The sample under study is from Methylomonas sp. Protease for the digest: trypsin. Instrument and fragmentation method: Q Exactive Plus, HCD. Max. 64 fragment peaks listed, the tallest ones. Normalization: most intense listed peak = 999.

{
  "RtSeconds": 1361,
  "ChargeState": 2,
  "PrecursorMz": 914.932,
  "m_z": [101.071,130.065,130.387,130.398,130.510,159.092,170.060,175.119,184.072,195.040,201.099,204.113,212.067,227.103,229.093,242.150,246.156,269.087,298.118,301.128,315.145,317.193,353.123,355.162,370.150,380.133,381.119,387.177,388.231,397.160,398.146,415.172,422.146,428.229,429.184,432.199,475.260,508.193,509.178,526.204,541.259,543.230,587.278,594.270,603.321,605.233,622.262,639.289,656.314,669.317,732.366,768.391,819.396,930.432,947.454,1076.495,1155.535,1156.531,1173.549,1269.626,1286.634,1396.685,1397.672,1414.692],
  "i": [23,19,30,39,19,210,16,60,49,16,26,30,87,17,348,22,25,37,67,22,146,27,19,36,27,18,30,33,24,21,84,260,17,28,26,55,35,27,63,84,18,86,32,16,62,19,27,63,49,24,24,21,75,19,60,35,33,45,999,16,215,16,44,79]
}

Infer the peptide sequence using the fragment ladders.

For precursor m/z 914.932 and charge 2+: neutral mass 1827.849 Da.

Reading the y ions from the C-terminus, with water plus a proton (19.018) as the start:
y1 175.119: +156.101 = R
y2 246.156: +71.037 = A
y3 317.193: +71.037 = A
y4 388.231: +71.038 = A
y5 475.260: +87.029 = S
y6 603.321: +128.061 = Q
y7 732.366: +129.045 = E
y8 819.396: +87.030 = S
y9 947.454: +128.058 = Q
y10 1076.495: +129.041 = E
y11 1173.549: +97.054 = P
y12 1286.634: +113.085 = L/I
y13 1414.692: +128.058 = Q
Gap from the last y ion to MH+: 414.16 = a gap (residues unknown)

b series read N-terminus first; origin at a proton (1.007):
b2 229.093: +228.086 = a gap that may be M + P, or N + N (this step gives no order)
b3 415.172: +186.079 = W
b4 543.230: +128.058 = Q
b5 656.314: +113.084 = L/I

These steps get as far as <228.086>WQLPEQSEQSAAAR, leaving the gaps open. Each L may be isoleucine.

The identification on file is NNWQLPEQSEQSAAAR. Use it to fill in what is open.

Gap 228.086 -> NN (228.086)
Its calculated mass is 1827.850 Da, and the precursor gives 1827.849.

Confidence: near certain, 99%
Assignments: {"imm Q": 101.071, "imm W": 159.092, "y_1": 175.119, "a_2": 201.099, "b_2-NH3": 212.067, "internal-PE": 227.103, "b_2": 229.093, "internal-QL": 242.150, "y_2": 246.156, "internal-NW": 301.128, "internal-WQ": 315.145, "y_3": 317.193, "internal-PEQ": 355.162, "a_3": 387.177, "y_4": 388.231, "b_3-H2O": 397.160, "b_3-NH3": 398.146, "b_3": 415.172, "internal-WQL": 428.229, "y_5": 475.260, "b_4-NH3": 526.204, "b_4": 543.230, "y_11 2+": 587.278, "y_6": 603.321, "b_5-NH3": 639.289, "b_5": 656.314, "y_7": 732.366, "y_8": 819.396, "y_9-NH3": 930.432, "y_9": 947.454, "y_10": 1076.495, "y_11-H2O": 1155.535, "y_11-NH3": 1156.531, "y_11": 1173.549, "y_12": 1286.634, "y_13-H2O": 1396.685, "y_13-NH3": 1397.672, "y_13": 1414.692}